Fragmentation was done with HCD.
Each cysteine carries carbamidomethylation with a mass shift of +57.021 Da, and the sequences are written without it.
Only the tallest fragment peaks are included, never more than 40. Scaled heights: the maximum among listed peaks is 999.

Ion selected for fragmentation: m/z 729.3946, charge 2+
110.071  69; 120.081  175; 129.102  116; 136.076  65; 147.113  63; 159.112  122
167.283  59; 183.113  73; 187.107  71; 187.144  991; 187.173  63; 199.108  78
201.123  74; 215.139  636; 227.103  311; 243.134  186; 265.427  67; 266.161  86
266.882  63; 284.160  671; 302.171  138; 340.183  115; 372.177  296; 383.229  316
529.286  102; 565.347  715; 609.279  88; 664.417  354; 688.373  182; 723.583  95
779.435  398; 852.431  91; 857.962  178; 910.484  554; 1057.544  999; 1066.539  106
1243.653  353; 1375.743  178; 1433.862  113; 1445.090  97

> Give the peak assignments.
y1 +K 147.113, y5 565.347, y6 +V 664.417, y7 +D 779.435, y8 +M 910.484, y9 +F 1057.544, y9^2 529.286, y11 +SV 1243.653, b2 +TL 215.139, b3 +S 302.171, y1-18 129.102, y2-18 266.161, b3-18 284.160, b4-18 383.229, a2 187.144, int SV-28 159.112, int LS-18 183.113, int SV 187.107, int LS 201.123, imm(H) 110.071, imm(F) 120.081

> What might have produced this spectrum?
TLSVFMDVPLAHK (confident, 99%)

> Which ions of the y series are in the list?
y1, y5, y6, y7, y8, y9 and y11.

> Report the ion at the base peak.
The ion at m/z 1057.544 is y9, corresponding to the last 9 residues (FMDVPLAHK), charge 1+.

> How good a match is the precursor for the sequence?
Theoretical m/z 729.3947; mass error -0.1 ppm.

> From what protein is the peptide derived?
Putative aspartate aminotransferase, cytoplasmic 2 (GOT1L1, Q8NHS2), residues 3 to 15.